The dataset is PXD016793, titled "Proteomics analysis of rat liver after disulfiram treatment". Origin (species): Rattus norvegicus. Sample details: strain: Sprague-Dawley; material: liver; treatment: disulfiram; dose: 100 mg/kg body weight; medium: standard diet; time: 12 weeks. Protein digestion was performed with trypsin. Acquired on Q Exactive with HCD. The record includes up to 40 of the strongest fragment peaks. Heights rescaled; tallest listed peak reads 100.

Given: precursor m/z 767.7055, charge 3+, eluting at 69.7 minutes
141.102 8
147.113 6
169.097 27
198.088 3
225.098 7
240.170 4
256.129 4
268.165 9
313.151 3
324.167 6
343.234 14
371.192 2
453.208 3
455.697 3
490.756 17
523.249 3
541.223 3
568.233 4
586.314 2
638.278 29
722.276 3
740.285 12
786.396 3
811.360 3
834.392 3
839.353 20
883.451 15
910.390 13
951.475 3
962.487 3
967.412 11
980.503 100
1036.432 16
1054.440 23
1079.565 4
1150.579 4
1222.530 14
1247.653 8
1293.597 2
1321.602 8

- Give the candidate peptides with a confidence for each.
  SHVEDGDVAGSPAVPPAEQDPVK
Chance of being right: 99%

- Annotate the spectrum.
  * 141.102 = int(PA-CO)
* 147.113 = y_1
* 169.097 = int(PA)
* 225.098 = b_2
* 256.129 = int(SPA)
* 268.165 = int(PAV)
* 313.151 = int(AGSP)
* 324.167 = b_3
* 343.234 = y_3
* 453.208 = b_4
* 455.697 = b_9++
* 490.756 = y_9++
* 523.249 = int(PPAEQ)
* 541.223 = int(PAEQD)
* 568.233 = b_5
* 586.314 = y_5
* 638.278 = int(PPAEQD)
* 722.276 = b_7-H2O
* 740.285 = b_7
* 786.396 = y_7
* 811.360 = a_8
* 839.353 = b_8
* 883.451 = y_8
* 910.390 = b_9
* 962.487 = y_9-H2O
* 967.412 = b_10
* 980.503 = y_9
* 1036.432 = b_11-H2O
* 1054.440 = b_11
* 1079.565 = y_10
* 1222.530 = b_13
* 1247.653 = y_12
* 1293.597 = a_14
* 1321.602 = b_14

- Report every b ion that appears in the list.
  b2, b3, b4, b5, b7, b8, b9, b10, b11, b13 and b14.